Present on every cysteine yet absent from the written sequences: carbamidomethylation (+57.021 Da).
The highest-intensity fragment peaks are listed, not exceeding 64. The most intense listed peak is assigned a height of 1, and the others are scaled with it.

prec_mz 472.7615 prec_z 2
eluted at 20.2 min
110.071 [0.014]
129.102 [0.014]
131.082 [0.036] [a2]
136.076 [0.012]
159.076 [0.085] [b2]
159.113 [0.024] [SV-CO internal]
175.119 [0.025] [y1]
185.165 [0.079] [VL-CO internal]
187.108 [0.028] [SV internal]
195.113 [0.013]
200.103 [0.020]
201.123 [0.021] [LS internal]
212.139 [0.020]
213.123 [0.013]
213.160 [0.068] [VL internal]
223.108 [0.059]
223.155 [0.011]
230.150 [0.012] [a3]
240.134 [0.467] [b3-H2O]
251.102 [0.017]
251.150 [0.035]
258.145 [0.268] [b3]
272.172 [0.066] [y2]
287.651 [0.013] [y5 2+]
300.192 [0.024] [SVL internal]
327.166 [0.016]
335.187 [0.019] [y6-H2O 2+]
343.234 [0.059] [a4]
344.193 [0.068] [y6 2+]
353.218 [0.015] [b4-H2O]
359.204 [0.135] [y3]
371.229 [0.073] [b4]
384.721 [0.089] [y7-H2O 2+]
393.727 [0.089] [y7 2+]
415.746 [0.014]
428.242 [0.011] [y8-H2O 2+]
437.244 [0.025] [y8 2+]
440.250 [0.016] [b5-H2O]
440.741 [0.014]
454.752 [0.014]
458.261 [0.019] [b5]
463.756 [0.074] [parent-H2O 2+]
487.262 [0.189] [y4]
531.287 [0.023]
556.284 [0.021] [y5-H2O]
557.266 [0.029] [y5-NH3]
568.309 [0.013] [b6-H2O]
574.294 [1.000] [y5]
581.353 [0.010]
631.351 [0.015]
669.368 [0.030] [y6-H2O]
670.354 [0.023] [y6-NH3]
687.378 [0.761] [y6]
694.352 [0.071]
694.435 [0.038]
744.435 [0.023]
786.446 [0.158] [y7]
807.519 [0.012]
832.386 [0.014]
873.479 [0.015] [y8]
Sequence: ASVLSQSPR (99%)
Mods: none
Elemental formula: C39H69N13O14
Calculated monoisotopic mass: 943.5087 Da
Error: -0.3 ppm
Measured neutral mass: 943.508 Da
Order taken from the database: none

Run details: Recorded for this sample: run type: standard. For these spectra the fragmentation method was HCD. No biological sample was used; the peptides were synthesised.